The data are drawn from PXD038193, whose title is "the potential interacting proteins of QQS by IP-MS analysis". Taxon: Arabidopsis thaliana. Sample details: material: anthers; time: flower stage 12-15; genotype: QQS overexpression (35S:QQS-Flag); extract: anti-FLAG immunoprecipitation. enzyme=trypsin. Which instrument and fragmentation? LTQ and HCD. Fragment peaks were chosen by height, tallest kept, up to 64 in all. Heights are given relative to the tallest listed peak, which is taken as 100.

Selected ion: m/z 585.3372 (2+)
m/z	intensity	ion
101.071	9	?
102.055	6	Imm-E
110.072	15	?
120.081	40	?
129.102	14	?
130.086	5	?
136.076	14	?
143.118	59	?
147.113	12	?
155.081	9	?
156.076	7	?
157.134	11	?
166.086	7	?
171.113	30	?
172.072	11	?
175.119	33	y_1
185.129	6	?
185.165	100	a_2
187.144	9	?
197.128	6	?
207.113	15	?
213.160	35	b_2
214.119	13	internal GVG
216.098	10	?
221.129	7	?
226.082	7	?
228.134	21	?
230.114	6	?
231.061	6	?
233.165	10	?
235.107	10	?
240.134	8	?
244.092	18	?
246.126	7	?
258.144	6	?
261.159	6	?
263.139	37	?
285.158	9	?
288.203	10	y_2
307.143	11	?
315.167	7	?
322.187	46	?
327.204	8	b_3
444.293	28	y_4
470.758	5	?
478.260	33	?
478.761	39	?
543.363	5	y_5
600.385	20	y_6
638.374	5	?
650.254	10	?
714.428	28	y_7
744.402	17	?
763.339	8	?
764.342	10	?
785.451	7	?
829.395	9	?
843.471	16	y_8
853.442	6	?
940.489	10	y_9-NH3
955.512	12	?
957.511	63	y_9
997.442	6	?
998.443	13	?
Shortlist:
- LVNENGVGVIR - 0.99
PTMs: none
Chemical formula: C50H88N16O16
Calculated monoisotopic mass: 1168.6564 Da
Mass error: +2.9 ppm
Measured neutral mass: 1168.660 Da
Residues whose order the peaks leave open: L1-V2, G8-V9